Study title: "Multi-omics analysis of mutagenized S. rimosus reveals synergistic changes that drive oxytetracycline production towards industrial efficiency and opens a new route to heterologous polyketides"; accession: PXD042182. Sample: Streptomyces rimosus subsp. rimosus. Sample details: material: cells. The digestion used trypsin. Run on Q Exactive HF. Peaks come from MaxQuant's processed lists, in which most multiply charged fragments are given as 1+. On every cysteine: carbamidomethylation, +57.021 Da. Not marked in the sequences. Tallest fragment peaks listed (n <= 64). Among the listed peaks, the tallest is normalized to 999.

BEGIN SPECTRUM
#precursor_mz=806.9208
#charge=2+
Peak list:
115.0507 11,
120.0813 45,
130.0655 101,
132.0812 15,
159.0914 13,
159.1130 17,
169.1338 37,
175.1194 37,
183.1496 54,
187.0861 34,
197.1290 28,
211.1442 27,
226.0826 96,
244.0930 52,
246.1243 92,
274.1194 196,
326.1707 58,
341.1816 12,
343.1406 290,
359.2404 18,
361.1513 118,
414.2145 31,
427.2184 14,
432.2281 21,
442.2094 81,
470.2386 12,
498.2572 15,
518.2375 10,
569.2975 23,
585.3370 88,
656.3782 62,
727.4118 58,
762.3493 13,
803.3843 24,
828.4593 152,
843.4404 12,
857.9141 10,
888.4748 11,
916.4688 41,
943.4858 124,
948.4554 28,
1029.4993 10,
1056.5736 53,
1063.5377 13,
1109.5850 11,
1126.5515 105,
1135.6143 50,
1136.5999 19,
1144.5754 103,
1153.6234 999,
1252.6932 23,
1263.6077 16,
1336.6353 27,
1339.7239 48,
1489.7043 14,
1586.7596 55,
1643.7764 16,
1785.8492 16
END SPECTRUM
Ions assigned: 175.1194 [y1], 359.2404 [y3], 585.3370 [y5], 656.3782 [y6], 727.4118 [y7], 828.4593 [y8], 943.4858 [y9], 1056.5736 [y10], 1153.6234 [y11], 1252.6932 [y12], 1339.7239 [y13], 274.1194 [b2], 361.1513 [b3], 1135.6143 [y11-H2O], 1136.5999 [y11-NH3], 343.1406 [b3-H2O], 442.2094 [b4-H2O], 246.1243 [a2], 169.1338 [int(VP-CO)], 183.1496 [int(PL-CO)], 197.1290 [int(VP)], 211.1442 [int(PL)], 326.1707 [int(PLD)], 341.1816 [int(TAAP)], 427.2184 [int(PLDT)], 470.2386 [int(WSVP)], 498.2572 [int(PLDTA)], 569.2975 [int(PLDTAA)], 159.0914 [immonium W]
Plausible peptides: {"SWSVPLDTAAPELAR": "99%"}
Calculated monoisotopic mass: 1611.8257 Da; Mass error: +0.9 ppm; Cleavages seen: 11 of 14; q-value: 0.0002; Protein: NADH dehydrogenase (ndh, A0ABY3YU93); Observed mass: 1611.827 Da; Residues the ladder does not order: S1-W2, P11-E12, L13-A14